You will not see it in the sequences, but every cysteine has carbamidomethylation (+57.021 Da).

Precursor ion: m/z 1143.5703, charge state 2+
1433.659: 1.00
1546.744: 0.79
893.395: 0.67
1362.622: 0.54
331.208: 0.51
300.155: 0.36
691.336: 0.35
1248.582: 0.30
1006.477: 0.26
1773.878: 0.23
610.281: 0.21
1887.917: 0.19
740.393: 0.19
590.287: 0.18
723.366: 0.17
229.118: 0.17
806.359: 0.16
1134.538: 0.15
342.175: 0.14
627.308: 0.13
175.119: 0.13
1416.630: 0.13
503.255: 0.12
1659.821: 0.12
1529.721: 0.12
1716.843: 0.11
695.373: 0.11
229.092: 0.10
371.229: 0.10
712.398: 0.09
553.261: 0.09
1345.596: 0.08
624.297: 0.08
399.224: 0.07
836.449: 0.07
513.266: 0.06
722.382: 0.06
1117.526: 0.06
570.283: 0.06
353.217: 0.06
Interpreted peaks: y1 +R = 175.119; y3 +GV = 331.208; y5 +GD = 503.255; y6 +S = 590.287; y7 +T = 691.336; y8 +D = 806.359; y9 +S = 893.395; y10 +I = 1006.477; y11 +Q = 1134.538; y12 +N = 1248.582; y13 +N = 1362.622; y14 +A = 1433.659; y15 +I = 1546.744; y16 +I = 1659.821; y17 +G = 1716.843; y18 +G = 1773.878; y19 +N = 1887.917; b2 +LD = 229.118; b3 +A = 300.155; b4 +V = 399.224; b5 +N = 513.266; b6 +G = 570.283; b7 +G = 627.308; b8 +I = 740.393; y13-NH3 = 1345.596; y14-NH3 = 1416.630; y15-NH3 = 1529.721; b6-NH3 = 553.261; b7-NH3 = 610.281; b8-H2O = 722.382; b8-NH3 = 723.366; b9-NH3 = 836.449; a4 = 371.229; a8 = 712.398; NN internal = 229.092; AVNG internal = 342.175
Likeliest peptide: LDAVNGGIIANNQISDTSGDGVR
Probability: 99%
Modified residues: none | Theoretical neutral mass: 2285.1248 Da | Precursor error: +0.6 ppm | Intensity explained: 96% | Bond coverage: 19 of 22 | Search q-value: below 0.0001 | Source protein: Uncharacterized protein (BATR1942_03655, A0ABM5LV06) | Protein's organism: Bacillus atrophaeus | Precursor neutral mass: 2285.126 Da | Order not shown by the fragments: L1-D2, G19-D20, G21-V22

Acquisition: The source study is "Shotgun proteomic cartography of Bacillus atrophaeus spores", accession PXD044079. The analysed material came from Bacillus atrophaeus ATCC 9372. The sample: strain: ATCC 9372; material: spores; extract: SDS-PAGE single band, trypsin digest. Proteins were cut into peptides with trypsin. What were the spectra measured on? Q Exactive HF.